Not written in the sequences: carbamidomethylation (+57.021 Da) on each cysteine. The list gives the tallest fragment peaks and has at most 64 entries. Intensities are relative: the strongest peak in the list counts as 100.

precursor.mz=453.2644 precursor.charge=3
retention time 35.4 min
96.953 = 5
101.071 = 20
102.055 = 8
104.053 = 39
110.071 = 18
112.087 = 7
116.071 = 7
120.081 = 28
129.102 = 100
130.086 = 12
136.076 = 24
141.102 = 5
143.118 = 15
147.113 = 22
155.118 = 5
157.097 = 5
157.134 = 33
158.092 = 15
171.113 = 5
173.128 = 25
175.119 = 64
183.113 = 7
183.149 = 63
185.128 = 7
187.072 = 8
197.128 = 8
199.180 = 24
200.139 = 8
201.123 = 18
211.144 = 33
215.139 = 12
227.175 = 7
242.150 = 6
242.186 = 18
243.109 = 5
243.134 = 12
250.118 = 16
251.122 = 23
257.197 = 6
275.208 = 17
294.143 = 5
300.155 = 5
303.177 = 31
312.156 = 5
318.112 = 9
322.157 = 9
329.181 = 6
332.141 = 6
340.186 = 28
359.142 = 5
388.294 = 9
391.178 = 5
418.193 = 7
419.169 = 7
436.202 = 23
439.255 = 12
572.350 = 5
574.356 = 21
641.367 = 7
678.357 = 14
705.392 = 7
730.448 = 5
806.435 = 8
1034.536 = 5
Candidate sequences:
- LPIEVTMGELKK (75%)
- VPIEITMGELKK (25%)
Measured neutral mass: 1356.771 Da
Peak assignments for the leading candidate: 102.055 (immonium E), 104.053 (immonium M), 129.102 (y1-18), 130.086 (y1-17), 147.113 (y1), 183.149 (a2), 211.144 (b2), 257.197 (y2-18), 275.208 (y2), 300.155 (int. GEL), 318.112 (int. MGE), 340.186 (int. PIE), 388.294 (y3), 439.255 (int. PIEV), 574.356 (y5), 705.392 (y6), 806.435 (y7), 1034.536 (y9)

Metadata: Cleaved with trypsin. Fragmentation technique: HCD.